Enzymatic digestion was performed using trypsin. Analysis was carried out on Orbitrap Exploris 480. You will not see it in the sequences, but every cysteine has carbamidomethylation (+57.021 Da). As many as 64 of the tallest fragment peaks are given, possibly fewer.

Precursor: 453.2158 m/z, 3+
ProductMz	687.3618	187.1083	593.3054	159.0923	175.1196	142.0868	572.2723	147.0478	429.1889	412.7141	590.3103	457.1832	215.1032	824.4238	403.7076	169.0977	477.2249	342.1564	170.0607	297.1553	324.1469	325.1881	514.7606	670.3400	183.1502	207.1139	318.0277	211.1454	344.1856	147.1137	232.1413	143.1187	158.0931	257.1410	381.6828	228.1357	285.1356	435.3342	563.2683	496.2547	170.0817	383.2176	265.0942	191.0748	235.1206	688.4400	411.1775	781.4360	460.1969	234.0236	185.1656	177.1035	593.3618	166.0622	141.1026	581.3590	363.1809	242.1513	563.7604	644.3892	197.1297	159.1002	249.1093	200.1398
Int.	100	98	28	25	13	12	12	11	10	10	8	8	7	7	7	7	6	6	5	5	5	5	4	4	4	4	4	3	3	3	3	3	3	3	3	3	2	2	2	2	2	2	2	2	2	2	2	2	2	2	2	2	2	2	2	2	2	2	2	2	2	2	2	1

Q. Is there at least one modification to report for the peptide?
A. No modification to report.

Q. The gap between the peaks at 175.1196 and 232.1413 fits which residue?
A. The gap comes to 57.0217. The residue that fits is glycine (G), residue mass 57.0215.

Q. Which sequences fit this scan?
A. DVDGFHPLNMGR
Probability: 0.99

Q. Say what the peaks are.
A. 687.3618 (y6), 187.1083 (a2), 175.1196 (y1), 572.2723 (y10^2), 412.7141 (y7^2), 590.3103 (y5), 457.1832 (int. DGFH), 215.1032 (b2), 824.4238 (y7), 477.2249 (y4), 342.1564 (int. GFH), 325.1881 (int. PLN), 514.7606 (y9^2), 670.3400 (y6-17), 183.1502 (int. PL-28), 211.1454 (int. PL), 344.1856 (y6^2), 232.1413 (y2), 158.0931 (y1-17), 257.1410 (int. FH-28), 228.1357 (int. LN), 285.1356 (int. FH), 563.2683 (y10-18^2), 235.1206 (int. HP), 460.1969 (y4-17), 363.1809 (y3), 563.7604 (b10^2), 200.1398 (int. LN-28)

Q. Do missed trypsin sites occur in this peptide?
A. None were missed.